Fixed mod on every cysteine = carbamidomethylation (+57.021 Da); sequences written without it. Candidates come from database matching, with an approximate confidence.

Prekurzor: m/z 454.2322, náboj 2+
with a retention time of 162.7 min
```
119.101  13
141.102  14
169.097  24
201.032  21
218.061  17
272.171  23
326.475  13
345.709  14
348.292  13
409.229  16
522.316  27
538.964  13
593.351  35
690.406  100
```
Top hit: GCPAIHPR (0.99)
PTMs: only the fixed ones; Formula: C38H62N14O10S; Calculated monoisotopic mass: 906.4494 Da; Mass error: +0.5 ppm; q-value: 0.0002; Neutral mass: 906.450 Da; Specificity: one end was not made by the enzyme; Order not shown by the fragments: G1-C2, P7-R8
Assigned peaks:
141.102 → int(PA-CO)
169.097 → int(PA)
218.061 → b2+
272.171 → y2+
345.709 → y6++
409.229 → y3+
522.316 → y4+
593.351 → y5+
690.406 → y6+

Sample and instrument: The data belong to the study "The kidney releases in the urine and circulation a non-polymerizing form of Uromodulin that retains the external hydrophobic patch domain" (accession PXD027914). Biological source: Homo sapiens. The sample: material: urine; method: Orbitrap Exploris 480, FAIMS 3 compensation voltages, 180 min gradient. Cleavage enzyme: trypsin. Fragmentation by HCD.